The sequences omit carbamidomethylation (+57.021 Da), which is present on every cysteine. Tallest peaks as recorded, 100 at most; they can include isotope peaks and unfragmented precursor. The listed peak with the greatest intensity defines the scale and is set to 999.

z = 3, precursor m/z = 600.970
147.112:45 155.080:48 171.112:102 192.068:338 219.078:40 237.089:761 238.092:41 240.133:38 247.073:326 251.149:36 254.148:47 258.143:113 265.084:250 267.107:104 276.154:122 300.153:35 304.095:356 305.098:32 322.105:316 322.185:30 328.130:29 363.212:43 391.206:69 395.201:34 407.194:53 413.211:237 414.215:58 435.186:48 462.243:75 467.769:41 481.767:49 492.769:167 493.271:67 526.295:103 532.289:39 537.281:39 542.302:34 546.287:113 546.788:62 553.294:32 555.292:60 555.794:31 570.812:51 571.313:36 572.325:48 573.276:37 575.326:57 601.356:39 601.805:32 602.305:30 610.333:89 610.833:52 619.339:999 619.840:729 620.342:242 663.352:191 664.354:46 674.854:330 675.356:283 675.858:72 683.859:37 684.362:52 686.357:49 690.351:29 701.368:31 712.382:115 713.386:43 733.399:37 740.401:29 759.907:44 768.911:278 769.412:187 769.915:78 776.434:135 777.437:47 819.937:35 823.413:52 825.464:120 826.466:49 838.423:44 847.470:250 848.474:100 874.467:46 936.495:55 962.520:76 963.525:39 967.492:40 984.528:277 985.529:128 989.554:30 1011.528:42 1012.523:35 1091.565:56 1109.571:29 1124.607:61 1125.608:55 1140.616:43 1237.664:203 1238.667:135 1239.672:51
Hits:
#1 M(diox)TGLEPGVHAIHIHEK - 0.90
Modified residues: dioxidation on M1
Formula: C78H125N23O24S
Bonds covered: 14 of 15
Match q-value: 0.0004
Protein's organism: Flavobacterium johnsoniae
What each peak is:
- y1, 147.112
- internal-PG, 155.080
- internal-GL, 171.112
- a2, 237.089
- a2 M+1, 238.092
- b2-H2O, 247.073
- internal-IH, 251.149
- internal-PGV, 254.148
- y2-H2O, 258.143
- b2, 265.084
- internal-HE, 267.107
- y2, 276.154
- internal-GLE, 300.153
- b3-H2O, 304.095
- b3-H2O M+1, 305.098
- b3, 322.105
- internal-HAI, 322.185
- internal-PGVH, 391.206
- y3-H2O, 395.201
- a4, 407.194
- y3, 413.211
- y3 M+1, 414.215
- b4, 435.186
- internal-PGVHA, 462.243
- y8++, 492.769
- y8++ M+1, 493.271
- y4, 526.295
- y9++, 542.302
- y10++, 570.812
- y10++ M+1, 571.313
- internal-PGVHAI, 575.326
- y11-H2O++, 610.333
- y11-H2O++ M+1, 610.833
- y11++, 619.339
- y11++ M+1, 619.840
- y11++ M+2, 620.342
- y5, 663.352
- y5 M+1, 664.354
- y12-H2O++, 674.854
- y12-H2O++ M+1, 675.356
- y12-H2O++ M+2, 675.858
- y12++, 683.859
- y12++ M+1, 684.362
- y13++, 740.401
- y14-H2O++, 759.907
- y14++, 768.911
- y14++ M+1, 769.412
- y14++ M+2, 769.915
- y6, 776.434
- y6 M+1, 777.437
- y7, 847.470
- y7 M+1, 848.474
- y8, 984.528
- y8 M+1, 985.529
- y10, 1140.616
- y11, 1237.664
- y11 M+1, 1238.667
- y11 M+2, 1239.672

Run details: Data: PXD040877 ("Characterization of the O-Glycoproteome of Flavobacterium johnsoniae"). Sample species: Flavobacterium johnsoniae UW101. The protease used was trypsin. Data were collected on Orbitrap Fusion Lumos.